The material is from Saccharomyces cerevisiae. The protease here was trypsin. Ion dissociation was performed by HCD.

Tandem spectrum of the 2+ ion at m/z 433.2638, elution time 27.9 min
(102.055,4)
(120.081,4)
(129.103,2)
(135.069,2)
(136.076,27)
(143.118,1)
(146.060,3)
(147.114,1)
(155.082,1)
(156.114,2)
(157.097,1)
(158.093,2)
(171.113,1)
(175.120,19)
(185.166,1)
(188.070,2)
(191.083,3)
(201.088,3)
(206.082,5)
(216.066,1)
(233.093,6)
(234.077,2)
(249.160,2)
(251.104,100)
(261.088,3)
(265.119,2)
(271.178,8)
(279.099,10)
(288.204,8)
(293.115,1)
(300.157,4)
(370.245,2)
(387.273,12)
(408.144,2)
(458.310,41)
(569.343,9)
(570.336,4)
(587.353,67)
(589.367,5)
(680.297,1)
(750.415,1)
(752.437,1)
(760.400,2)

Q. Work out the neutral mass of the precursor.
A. M = (m/z − 1.00728) × 2 = 864.513 Da.

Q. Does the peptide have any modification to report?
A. None to report.

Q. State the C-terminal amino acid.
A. It is arginine (R).

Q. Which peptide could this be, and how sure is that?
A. LYTTVIR
Probability: 0.99

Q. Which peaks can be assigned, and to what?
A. {"175.120": "y1", "288.204": "y2", "387.273": "y3", "589.367": "y5", "752.437": "y6", "158.093": "y1-NH3", "271.178": "y2-NH3", "370.245": "y3-NH3", "249.160": "a2", "136.076": "Imm-Y"}

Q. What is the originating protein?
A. Glutathione S-transferase omega-like 2 (ECM4, P36156), residues 290 to 296.

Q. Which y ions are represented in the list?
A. y1, y2, y3, y5 and y6.